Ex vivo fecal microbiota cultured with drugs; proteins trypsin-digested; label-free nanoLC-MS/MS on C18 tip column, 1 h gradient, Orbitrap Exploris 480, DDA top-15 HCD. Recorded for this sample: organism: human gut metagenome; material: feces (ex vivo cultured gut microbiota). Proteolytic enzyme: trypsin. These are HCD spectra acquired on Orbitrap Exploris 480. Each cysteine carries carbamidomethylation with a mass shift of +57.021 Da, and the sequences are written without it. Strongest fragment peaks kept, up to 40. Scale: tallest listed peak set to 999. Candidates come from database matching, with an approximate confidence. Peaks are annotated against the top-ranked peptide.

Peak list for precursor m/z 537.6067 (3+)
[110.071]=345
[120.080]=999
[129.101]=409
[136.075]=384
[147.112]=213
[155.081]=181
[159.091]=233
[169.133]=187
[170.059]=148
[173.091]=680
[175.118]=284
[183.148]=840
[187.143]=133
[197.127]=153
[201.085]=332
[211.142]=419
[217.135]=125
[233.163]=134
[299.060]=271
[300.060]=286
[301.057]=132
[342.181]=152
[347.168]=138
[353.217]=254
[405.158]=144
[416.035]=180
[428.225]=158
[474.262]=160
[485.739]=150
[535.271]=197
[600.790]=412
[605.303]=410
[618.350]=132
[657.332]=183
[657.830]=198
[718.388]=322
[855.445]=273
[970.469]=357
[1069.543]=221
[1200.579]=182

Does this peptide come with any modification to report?
No, there is none to report.

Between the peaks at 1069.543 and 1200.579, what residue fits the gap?
That is a gap of 131.036, so it matches methionine (M) (residue mass 131.040).

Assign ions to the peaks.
[(175.118, "y(1)"), (474.262, "y(4)"), (605.303, "y(5)"), (718.388, "y(6)"), (855.445, "y(7)"), (428.225, "y(7) 2+"), (970.469, "y(8)"), (485.739, "y(8) 2+"), (1069.543, "y(9)"), (535.271, "y(9) 2+"), (1200.579, "y(10)"), (600.790, "y(10) 2+"), (657.332, "y(11) 2+"), (201.085, "b(2)"), (173.091, "a(2)"), (183.148, "PI-CO internal"), (211.142, "PI internal"), (342.181, "PIM internal"), (110.071, "imm. H"), (657.830, "y(11) 2+ isotope")]

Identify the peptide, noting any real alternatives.
AEPIMVDHLMEAVR
Confidence in the match: 99%
Next best: nothing close

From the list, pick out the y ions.
y1, y4, y5, y6, y7, y8, y9, y10 and y11.

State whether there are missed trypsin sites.
It has none.

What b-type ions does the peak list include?
b2.